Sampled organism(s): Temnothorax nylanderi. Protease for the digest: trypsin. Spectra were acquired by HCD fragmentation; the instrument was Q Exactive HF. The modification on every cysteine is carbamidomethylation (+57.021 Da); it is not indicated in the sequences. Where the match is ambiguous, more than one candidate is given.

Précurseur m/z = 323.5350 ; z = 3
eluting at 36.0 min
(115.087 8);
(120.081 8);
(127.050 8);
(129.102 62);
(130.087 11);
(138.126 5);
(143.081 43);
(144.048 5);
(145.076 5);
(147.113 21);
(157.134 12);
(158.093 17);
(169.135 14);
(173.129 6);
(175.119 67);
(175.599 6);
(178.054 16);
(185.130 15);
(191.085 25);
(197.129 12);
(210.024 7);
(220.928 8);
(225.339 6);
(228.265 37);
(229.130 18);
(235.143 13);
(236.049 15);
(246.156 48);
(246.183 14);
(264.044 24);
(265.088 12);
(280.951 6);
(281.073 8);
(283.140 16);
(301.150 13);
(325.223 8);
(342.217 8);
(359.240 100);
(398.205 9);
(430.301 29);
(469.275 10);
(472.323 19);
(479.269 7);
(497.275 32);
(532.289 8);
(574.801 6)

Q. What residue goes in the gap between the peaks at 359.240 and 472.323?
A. Observed difference: 113.083. Matching residue: leucine or isoleucine (L/I). Residue mass: 113.084.

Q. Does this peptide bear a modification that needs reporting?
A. The answer is no.

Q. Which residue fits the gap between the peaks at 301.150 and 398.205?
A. A gap of 97.055 fits proline (P), residue mass 97.053.

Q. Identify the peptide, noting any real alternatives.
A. GDKPVILAR
Chance of being right: 99%

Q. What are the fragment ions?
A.
* 175.12 = y1
* 246.16 = y2
* 359.24 = y3
* 472.32 = y4
* 301.15 = b3
* 398.21 = b4
* 497.28 = b5
* 158.09 = y1-NH3
* 229.13 = y2-NH3
* 342.22 = y3-NH3
* 283.14 = b3-H2O
* 469.28 = a5
* 157.13 = int LA-CO
* 169.14 = int PV-CO
* 185.13 = int LA
* 197.13 = int PV
* 325.22 = int KPV

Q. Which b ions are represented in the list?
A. b3, b4 and b5.

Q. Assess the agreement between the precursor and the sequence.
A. Theoretical m/z = 323.5344, thus error = +1.8 ppm.

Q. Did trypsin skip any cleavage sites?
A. No.